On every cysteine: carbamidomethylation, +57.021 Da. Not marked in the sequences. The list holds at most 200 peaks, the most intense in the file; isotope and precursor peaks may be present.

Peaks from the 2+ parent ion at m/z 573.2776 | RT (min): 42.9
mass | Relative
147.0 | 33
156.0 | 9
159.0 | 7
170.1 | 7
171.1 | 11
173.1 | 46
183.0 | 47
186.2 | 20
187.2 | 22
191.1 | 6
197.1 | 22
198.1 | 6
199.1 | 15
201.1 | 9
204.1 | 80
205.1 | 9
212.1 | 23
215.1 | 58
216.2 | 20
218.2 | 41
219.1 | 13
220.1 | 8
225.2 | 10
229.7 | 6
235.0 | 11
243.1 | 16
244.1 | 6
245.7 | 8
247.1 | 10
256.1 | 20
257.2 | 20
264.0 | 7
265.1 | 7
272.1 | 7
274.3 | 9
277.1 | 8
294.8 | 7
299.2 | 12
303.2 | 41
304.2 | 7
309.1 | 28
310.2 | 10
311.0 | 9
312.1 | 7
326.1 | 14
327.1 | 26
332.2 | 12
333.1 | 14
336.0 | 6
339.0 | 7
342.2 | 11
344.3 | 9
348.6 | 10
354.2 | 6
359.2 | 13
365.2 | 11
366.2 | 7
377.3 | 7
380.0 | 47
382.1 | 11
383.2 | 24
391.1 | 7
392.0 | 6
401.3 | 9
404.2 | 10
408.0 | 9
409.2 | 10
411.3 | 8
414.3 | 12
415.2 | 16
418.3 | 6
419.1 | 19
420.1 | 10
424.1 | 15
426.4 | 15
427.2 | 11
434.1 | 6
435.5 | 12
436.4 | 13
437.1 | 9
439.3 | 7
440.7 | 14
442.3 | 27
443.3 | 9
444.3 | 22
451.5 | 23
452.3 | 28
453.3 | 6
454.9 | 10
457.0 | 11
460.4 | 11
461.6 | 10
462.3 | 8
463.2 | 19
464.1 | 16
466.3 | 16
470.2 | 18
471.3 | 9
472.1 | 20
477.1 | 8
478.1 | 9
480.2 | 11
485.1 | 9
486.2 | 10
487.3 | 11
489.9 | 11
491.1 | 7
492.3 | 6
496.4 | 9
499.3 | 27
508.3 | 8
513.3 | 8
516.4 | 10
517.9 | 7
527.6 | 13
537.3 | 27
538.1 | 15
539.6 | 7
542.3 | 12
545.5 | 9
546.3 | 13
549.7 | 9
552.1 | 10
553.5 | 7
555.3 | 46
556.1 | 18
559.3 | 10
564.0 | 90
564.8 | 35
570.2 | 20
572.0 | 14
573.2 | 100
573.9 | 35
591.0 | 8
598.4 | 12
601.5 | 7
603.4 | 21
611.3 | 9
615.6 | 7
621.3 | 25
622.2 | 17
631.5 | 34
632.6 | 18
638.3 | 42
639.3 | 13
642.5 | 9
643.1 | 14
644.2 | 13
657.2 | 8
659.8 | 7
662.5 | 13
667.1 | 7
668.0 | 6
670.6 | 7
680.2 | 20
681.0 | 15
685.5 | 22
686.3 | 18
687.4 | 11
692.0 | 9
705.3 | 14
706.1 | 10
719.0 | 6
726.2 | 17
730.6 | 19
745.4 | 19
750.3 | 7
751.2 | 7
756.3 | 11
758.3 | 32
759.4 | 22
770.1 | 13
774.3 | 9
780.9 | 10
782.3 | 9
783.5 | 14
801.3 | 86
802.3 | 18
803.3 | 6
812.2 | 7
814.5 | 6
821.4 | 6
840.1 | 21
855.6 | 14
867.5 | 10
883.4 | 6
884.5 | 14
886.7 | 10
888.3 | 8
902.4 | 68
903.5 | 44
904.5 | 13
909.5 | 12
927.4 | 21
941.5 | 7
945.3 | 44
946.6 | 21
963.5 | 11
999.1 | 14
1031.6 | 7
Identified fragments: 147.0 y1 | 204.1 y2 | 303.2 y3 | 466.3 y4 | 537.3 y5 | 638.3 y6 | 801.3 y7 | 945.3 y9 | 201.1 b2 | 680.2 b7 | 183.0 b2-H2O | 173.1 a2 | 564.0 precursor-H2O++ | 639.3 y6 iso1 | 802.3 y7 iso1
Match: EAGSYTAYVGK (0.99)
PTMs: none; Chemical formula: C51H76N12O18; Monoisotopic mass: 1144.5401 Da; Precursor mass error: +0.5 ppm; Matched intensity: 19%; Cleavages seen: 8 of 10; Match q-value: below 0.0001; Measured neutral mass: 1144.541 Da

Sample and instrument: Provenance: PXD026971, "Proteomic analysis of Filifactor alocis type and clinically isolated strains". The sample material stems from Filifactor alocis. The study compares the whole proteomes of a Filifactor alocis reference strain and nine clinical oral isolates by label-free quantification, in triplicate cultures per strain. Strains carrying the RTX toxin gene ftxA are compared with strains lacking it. Sample details: material: cells; medium: fastidious anaerobe agar; time: 3 days; extract: tryptic digest (PreOmics iST). Proteolysis: trypsin. Fragment spectra were generated by HCD and measured on Orbitrap Fusion. The fragment scans are low resolution (about ±0.5 m/z).